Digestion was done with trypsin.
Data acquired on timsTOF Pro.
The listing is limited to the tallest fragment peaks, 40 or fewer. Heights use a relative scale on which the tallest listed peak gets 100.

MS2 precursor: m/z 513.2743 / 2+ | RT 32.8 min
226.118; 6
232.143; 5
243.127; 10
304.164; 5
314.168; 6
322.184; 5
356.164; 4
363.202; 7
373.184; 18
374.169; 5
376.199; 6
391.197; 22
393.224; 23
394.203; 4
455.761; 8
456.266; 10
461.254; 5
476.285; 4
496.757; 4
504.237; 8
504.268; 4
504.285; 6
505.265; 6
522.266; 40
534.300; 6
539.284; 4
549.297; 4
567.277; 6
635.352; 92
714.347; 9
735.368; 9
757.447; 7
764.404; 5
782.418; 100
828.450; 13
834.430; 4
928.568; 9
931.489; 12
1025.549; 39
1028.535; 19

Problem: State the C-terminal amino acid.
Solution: That is arginine (R).

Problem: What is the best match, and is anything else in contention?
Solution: DKFLEAFR
Confidence in the match: 99%

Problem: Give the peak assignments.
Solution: y6+ = 782.418 | y5+ = 635.352 | y4+ = 522.266 | y3+ = 393.224 | b3+ = 391.197 | b3-H2O+ = 373.184 | y7++ = 455.761 | a3+ = 363.202 | b2-H2O+ = 226.118 | b4+ = 504.285 | int. LEA = 314.168 | y3-NH3+ = 376.199 | b3-NH3+ = 374.169 | y6-H2O+ = 764.404 | y2+ = 322.184 | prec-H2O++ = 504.268 | a4+ = 476.285

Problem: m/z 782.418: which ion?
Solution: The m/z 782.418 peak is y6+, meaning the last 6 residues (FLEAFR), charge 1+.

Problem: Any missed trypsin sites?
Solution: Yes, 1: after K2.